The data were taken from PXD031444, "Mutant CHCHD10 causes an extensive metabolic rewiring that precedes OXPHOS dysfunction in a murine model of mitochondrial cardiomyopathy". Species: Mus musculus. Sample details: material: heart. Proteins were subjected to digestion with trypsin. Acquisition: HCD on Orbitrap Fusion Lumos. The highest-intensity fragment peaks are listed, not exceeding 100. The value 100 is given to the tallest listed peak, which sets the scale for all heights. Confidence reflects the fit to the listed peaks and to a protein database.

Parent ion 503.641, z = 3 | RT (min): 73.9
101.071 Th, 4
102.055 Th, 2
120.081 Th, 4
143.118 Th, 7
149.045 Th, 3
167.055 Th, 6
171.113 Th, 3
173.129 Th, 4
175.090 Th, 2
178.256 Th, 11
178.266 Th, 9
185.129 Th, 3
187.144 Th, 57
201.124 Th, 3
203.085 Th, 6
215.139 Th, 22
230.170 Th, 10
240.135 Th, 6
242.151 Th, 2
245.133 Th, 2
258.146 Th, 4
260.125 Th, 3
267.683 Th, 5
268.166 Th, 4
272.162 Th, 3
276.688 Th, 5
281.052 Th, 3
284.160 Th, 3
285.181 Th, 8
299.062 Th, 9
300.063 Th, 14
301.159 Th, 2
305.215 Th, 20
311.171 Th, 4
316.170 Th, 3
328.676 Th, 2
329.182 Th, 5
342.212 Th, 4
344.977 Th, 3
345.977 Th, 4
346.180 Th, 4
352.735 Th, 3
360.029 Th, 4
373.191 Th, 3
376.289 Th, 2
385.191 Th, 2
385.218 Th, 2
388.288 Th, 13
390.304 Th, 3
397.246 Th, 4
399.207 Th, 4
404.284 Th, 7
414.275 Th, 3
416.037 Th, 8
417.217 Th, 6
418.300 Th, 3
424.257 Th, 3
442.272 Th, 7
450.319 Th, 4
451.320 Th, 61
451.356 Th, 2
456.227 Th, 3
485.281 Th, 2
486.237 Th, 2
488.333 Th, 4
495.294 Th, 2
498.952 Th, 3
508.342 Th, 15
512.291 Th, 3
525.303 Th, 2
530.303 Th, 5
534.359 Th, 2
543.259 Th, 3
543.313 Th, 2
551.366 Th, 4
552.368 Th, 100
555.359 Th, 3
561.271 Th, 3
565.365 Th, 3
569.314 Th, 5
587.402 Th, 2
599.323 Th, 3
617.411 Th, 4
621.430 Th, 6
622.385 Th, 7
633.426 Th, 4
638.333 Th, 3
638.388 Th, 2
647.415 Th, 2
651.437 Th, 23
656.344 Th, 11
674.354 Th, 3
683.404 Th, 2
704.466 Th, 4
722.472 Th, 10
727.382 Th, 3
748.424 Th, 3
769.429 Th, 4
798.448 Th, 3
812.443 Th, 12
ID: TLMALGSLAVTK(tmtpro) (99%)
Modified residues: a TMTpro tag on K12; Chemical formula: C61[13C]7H122N14[15N]2O19S; Calculated monoisotopic mass: 1507.8968 Da; Bond coverage: 9 of 11; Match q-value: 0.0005; Source protein: Transgelin (Tagln, P37804); Protein positions: 129-140; Taxon: Mus musculus; Observed mass: 1507.901 Da; Stretches of unproven order: T1-L2, G6-S7
What each peak is: 451.320 -> y1, 552.368 -> y2, 276.688 -> y2++, 651.437 -> y3, 722.472 -> y4, 215.139 -> b2, 346.180 -> b3, 417.217 -> b4, 530.303 -> b5, 674.354 -> b7, 534.359 -> y2-H2O, 267.683 -> y2-H2O++, 633.426 -> y3-H2O, 704.466 -> y4-H2O, 352.735 -> y4-H2O++, 399.207 -> b4-H2O, 512.291 -> b5-H2O, 569.314 -> b6-H2O, 656.344 -> b7-H2O, 769.429 -> b8-H2O, 187.144 -> a2, 143.118 -> int(LG-CO), 171.113 -> int(LG), 173.129 -> int(SL-CO), 175.090 -> int(MA-CO), 185.129 -> int(AL), 201.124 -> int(SL), 203.085 -> int(MA), 240.135 -> int(LGS-H2O), 242.151 -> int(ALG), 245.133 -> int(LM), 258.146 -> int(LGS), 272.162 -> int(SLA), 316.170 -> int(LMA), 329.182 -> int(ALGS), 373.191 -> int(MALG), 305.215 -> intact tag